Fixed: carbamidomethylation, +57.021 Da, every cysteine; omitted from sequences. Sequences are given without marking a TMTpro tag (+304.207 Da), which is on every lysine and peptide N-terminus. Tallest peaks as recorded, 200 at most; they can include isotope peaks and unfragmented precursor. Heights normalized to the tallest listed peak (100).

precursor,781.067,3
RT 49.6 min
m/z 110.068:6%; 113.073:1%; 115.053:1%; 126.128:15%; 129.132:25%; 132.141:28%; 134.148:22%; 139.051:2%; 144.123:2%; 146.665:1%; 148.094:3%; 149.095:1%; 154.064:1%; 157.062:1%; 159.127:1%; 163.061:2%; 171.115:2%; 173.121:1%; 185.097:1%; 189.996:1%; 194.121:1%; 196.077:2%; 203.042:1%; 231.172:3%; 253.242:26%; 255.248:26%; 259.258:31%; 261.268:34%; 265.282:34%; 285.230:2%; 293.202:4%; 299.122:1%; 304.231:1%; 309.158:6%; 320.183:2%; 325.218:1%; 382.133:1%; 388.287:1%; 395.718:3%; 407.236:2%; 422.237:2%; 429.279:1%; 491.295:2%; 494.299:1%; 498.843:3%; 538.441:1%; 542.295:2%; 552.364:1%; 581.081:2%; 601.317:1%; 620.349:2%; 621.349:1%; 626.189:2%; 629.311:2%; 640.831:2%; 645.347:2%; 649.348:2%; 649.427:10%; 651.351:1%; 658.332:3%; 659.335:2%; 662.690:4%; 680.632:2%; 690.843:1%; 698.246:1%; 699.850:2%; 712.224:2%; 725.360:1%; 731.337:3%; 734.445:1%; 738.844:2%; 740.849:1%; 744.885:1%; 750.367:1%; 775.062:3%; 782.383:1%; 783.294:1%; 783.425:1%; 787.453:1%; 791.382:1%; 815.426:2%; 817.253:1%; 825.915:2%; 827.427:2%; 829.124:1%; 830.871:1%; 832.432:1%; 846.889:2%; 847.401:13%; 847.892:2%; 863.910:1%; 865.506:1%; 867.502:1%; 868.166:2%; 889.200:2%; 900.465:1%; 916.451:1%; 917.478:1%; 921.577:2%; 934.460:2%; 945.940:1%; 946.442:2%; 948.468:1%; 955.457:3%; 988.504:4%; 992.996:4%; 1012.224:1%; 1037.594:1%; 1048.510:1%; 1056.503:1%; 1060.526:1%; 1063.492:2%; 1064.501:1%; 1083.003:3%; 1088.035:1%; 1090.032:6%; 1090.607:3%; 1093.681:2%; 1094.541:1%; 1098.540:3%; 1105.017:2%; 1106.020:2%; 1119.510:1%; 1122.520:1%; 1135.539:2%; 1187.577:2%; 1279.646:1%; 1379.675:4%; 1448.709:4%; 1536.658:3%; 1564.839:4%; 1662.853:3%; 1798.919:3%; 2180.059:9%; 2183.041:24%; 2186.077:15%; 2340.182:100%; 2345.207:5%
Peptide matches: {"CRPNTQGPTCSEPTK": 0.60}
Matched peaks:
tag reporter 126.128
tag reporter 129.132
tag reporter 132.141
tag reporter 134.148
y3++ 325.218
y2 552.364
y9++ 640.831
y3 649.427
b10++ 738.844
parent-H2O+++ 775.062
b4-NH3 815.426
b4 832.432
b12++ 846.889
y5 865.506
b5-NH3 916.451
b14++ 945.940

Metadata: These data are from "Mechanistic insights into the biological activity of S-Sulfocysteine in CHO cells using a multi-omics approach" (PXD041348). The sample originates from Cricetulus griseus. Sample conditions: run type: fraction series; strain: CHO-K1 GS; material: cells; extract: tryptic peptides, high pH reversed-phase fraction; fraction: fraction 3. For digestion, trypsin was used. The mass spectrometer was timsTOF Pro.